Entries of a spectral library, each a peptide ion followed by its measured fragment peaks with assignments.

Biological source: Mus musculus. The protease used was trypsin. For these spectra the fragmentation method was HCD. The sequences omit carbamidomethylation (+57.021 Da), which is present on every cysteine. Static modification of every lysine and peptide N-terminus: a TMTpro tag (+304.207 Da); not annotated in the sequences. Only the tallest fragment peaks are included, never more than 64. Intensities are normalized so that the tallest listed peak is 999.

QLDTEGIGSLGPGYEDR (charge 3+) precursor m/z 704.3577
- 136.076 | 33 immonium Y,
- 143.118 | 74 int(GI-CO),
- 155.081 | 23 int(GP),
- 171.113 | 25 int(GI),
- 173.128 | 25,
- 175.119 | 191 y1,
- 187.071 | 21 int(EG),
- 199.071 | 19,
- 212.139 | 25,
- 213.087 | 22 int(TE-H2O),
- 231.097 | 21 int(TE),
- 240.134 | 41 int(IGS-H2O),
- 258.145 | 17 int(IGS),
- 288.119 | 32 int(TEG),
- 290.146 | 78 y2,
- 297.156 | 25,
- 315.166 | 26 int(GIGS),
- 347.171 | 19,
- 368.667 | 106 y6^2,
- 372.714 | 29,
- 381.719 | 26,
- 397.176 | 23 y7^2,
- 419.189 | 35 y3,
- 423.239 | 24,
- 433.273 | 150 b1,
- 437.236 | 101,
- 446.241 | 24,
- 465.746 | 105,
- 474.752 | 111,
- 517.297 | 19,
- 531.293 | 37,
- 546.357 | 120 b2,
- 559.804 | 25,
- 582.251 | 32 y4,
- 630.283 | 54,
- 639.272 | 104 y5,
- 660.384 | 21,
- 661.384 | 270 b3,
- 719.297 | 22 y6-NH3,
- 736.325 | 512 y6,
- 744.421 | 73 b4-H2O,
- 762.431 | 141 b4,
- 775.336 | 35 y7-H2O,
- 776.320 | 56 y7-NH3,
- 793.347 | 999 y7,
- 863.477 | 23 a5,
- 873.464 | 22 b5-H2O,
- 891.474 | 236 b5,
- 906.430 | 164 y8,
- 930.486 | 64 b6-H2O,
- 947.492 | 56,
- 948.495 | 903 b6,
- 993.463 | 154 y9,
- 1032.473 | 74 y10-H2O,
- 1033.584 | 33 a7,
- 1050.484 | 527 y10,
- 1061.579 | 106 b7,
- 1118.599 | 49 b8,
- 1163.568 | 29 y11,
- 1187.622 | 161 b9-H2O,
- 1202.582 | 22 y12-H2O,
- 1205.634 | 43 b9,
- 1220.590 | 68 y12,
- 1375.739 | 18 b11
Certainty: 0.99